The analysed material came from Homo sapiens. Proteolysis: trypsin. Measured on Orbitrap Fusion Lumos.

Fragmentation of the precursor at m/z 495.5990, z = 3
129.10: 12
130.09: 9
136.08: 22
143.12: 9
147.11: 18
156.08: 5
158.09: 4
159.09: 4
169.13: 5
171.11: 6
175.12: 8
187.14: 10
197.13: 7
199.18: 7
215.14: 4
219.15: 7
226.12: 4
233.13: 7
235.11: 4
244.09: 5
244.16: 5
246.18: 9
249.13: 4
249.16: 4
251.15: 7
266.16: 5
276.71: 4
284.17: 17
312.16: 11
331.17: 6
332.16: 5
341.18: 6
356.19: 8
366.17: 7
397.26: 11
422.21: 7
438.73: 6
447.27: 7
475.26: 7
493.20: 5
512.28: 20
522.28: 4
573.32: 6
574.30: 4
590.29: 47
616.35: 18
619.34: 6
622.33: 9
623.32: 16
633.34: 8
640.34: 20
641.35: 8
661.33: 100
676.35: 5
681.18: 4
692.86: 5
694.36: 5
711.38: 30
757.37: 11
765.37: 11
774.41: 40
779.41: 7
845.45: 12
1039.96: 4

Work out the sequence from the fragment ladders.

The precursor ion at m/z 495.5990 carries charge 3+, so its neutral mass is 1483.775 Da.

y series, read from the C-terminus, beginning at water plus a proton (19.018):
y1 147.11: +128.09 = K
y2 284.17: +137.06 = H
y3 397.26: +113.09 = L/I
y4 512.28: +115.02 = D
y5 640.34: +128.06 = Q
y6 711.38: +71.04 = A
End of the y ladder to MH+: 773.40 = a stretch that the mass alone does not identify

The b ladder begins at 1.007 (a proton) and is read from the N-terminus:
b ion 475.26: +474.25 = a stretch that the mass alone does not identify
b ion 590.29: +115.03 = D
b ion 661.33: +71.04 = A
b ion 774.41: +113.08 = L/I
b ion 845.45: +71.04 = A

Reading, N- to C-terminus: [474.25]DALAQDLHK (unresolved stretches are given as masses). Any L could be I.

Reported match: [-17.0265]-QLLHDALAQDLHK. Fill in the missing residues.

[-17.0265]-QLLH weighs 474.259, for the gap of 474.25.
Peptide mass: 1483.778 Da (calculated).

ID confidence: 99%
Identified fragments: 129.10 (y(1)-H2O+), 130.09 (y(1)-NH3+), 147.11 (y(1)+), 197.13 (a(2)+), 244.09 (QD internal), 251.15 (LH internal), 266.16 (y(2)-H2O+), 284.17 (y(2)+), 312.16 (y(5)-NH3++), 331.17 (b(6)++), 356.19 (y(6)++), 366.17 (LHD internal), 397.26 (y(3)+), 475.26 (b(4)+), 512.28 (y(4)+), 574.30 (y(10)++), 590.29 (b(5)+), 622.33 (y(5)-H2O+), 623.32 (y(5)-NH3+), 633.34 (a(6)+), 640.34 (y(5)+), 661.33 (b(6)+), 694.36 (y(6)-NH3+), 711.38 (y(6)+), 774.41 (b(7)+), 845.45 (b(8)+)